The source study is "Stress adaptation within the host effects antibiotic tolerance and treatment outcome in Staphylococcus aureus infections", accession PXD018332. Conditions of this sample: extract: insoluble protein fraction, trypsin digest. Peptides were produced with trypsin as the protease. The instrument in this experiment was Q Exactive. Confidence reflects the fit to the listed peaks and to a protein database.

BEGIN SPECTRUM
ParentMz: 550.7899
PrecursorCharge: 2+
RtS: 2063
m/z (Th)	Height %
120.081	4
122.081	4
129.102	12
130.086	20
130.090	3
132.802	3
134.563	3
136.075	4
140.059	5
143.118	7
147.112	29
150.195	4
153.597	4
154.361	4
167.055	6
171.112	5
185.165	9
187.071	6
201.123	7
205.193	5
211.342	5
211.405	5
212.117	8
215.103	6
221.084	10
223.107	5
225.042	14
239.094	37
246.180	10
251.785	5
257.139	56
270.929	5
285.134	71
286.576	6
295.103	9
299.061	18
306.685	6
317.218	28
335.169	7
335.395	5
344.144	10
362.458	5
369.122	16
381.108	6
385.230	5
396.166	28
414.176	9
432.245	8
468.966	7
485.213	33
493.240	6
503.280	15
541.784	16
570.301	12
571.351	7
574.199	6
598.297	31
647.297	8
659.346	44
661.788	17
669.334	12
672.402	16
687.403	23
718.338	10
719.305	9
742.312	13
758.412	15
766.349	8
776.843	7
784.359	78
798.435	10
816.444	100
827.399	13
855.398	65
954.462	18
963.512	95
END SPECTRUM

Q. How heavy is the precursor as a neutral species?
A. 1099.565 Da, from (m/z − 1.00728) × 2.

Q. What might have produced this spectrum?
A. HFEAIADAVK - almost certain

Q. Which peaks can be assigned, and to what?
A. 816.44 -> y8, 963.51 -> y9, 784.36 -> b7, 285.13 -> b2, 855.40 -> b8, 257.14 -> a2, 485.21 -> b4, 598.30 -> b5, 147.11 -> y1, 317.22 -> y3, 396.17 -> b3-H2O, 687.40 -> y7, 130.09 -> y1-NH3, 954.46 -> b9, 541.78 -> prec-H2O^2, 503.28 -> y5, 827.40 -> a8, 129.10 -> y1-H2O, 669.33 -> b6, 570.30 -> a5, 798.44 -> y8-H2O, 246.18 -> y2, 414.18 -> b3, 766.35 -> b7-H2O, 432.25 -> y4, 335.17 -> b6^2, 143.12 -> internal AV-CO, 187.07 -> internal AD, 171.11 -> internal AV, 120.08 -> imm(F)

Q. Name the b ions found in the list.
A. b2, b3, b4, b5, b6, b7, b8 and b9.

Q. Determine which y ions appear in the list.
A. y1, y2, y3, y4, y5, y7, y8 and y9.